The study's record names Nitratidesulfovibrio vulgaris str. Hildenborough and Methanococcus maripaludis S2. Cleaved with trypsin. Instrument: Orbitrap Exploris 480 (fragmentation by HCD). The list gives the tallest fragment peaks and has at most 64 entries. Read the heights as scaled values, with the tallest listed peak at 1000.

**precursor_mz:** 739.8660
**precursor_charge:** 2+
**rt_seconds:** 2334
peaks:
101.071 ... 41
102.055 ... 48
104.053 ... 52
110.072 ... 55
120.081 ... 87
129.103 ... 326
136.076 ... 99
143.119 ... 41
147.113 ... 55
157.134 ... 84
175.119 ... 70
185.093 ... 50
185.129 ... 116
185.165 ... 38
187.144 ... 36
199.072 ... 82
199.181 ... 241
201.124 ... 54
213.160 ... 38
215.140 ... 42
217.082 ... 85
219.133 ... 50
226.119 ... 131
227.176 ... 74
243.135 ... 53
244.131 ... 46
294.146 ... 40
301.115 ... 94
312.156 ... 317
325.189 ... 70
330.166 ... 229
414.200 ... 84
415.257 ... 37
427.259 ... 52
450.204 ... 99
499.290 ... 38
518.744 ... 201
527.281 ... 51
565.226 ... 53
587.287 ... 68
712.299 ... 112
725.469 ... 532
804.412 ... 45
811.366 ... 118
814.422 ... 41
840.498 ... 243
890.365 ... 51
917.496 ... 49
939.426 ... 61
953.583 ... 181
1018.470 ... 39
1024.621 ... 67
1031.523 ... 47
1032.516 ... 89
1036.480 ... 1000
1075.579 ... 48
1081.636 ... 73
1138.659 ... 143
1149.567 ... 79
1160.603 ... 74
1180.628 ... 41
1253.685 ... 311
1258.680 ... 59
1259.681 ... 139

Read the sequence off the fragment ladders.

Taking the precursor at m/z 739.8660 with its charge of 2+, we get a neutral mass of 1477.717 Da.

y ladder as read from the C-terminus, with water plus a proton (19.018) as the base:
y1 147.113: +128.095 = K
y 450.204: +303.091 = an open gap
y 565.226: +115.022 = D
y 712.299: +147.073 = F
y 811.366: +99.067 = V
y 939.426: +128.060 = Q
y 1036.480: +97.054 = P
y 1149.567: +113.087 = L/I
From the last y ion to the intact peptide (MH+): 329.16 = an open gap

b series from the N-terminal end, starting value H+ (1.007):
b2 217.082: +216.075 = maybe C + L/I, or D + T, or E + S; order not shown
b3 330.166: +113.084 = L/I

Together the steps give [gap 216.075]LLPQVFD[gap 303.091]K, with each open stretch written as its mass. Read L as L or I.

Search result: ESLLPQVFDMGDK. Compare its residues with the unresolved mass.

216.075: ES, 216.075 by calculation
303.091: MGD, 303.089 by calculation
Its calculated mass is 1477.712 Da, and the precursor gives 1477.717.

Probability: 0.99
Peak annotations: 1036.48 -> y(9)+, 129.10 -> y(1)-H2O+, 312.16 -> b(3)-H2O+, 330.17 -> b(3)+, 518.74 -> y(9)++, 811.37 -> y(7)+, 712.30 -> y(6)+, 450.20 -> y(4)+, 120.08 -> imm. F, 217.08 -> b(2)+, 199.07 -> b(2)-H2O+, 1149.57 -> y(10)+, 325.19 -> int(PQV), 587.29 -> int(PQVFD), 939.43 -> y(8)+, 147.11 -> y(1)+, 565.23 -> y(5)+, 104.05 -> imm. M, 102.06 -> a(1)+, 244.13 -> y(2)-H2O+, 101.07 -> imm. Q, 1018.47 -> y(9)-H2O+